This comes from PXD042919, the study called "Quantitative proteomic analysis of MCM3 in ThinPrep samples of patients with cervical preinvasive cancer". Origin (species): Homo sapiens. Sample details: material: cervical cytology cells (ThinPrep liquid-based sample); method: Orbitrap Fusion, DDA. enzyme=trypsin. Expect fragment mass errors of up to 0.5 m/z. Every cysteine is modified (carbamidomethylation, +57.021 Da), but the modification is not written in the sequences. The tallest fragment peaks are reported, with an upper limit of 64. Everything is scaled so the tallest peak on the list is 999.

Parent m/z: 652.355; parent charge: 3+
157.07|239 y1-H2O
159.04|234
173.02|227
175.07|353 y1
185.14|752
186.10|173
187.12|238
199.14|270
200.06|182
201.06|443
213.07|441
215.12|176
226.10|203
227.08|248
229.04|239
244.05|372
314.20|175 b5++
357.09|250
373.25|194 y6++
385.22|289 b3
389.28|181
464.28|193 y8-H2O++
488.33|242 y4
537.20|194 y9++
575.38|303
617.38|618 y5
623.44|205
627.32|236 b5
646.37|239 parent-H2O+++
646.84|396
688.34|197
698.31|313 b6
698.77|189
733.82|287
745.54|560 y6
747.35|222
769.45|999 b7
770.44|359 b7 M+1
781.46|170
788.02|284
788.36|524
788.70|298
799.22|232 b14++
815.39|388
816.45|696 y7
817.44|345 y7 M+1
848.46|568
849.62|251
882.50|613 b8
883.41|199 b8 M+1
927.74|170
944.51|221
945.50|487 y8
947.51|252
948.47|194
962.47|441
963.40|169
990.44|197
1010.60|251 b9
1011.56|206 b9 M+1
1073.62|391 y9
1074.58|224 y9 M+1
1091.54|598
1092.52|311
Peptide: RVELEAALQQ[+0.9840]AKEELAR
Confidence: 0.50
Could also be: RVELEAALQ[+0.9840]QAKEELAR - 0.50
The fragments leave the site open.
Source protein: Keratin, type II cytoskeletal 4 (KRT4, P19013)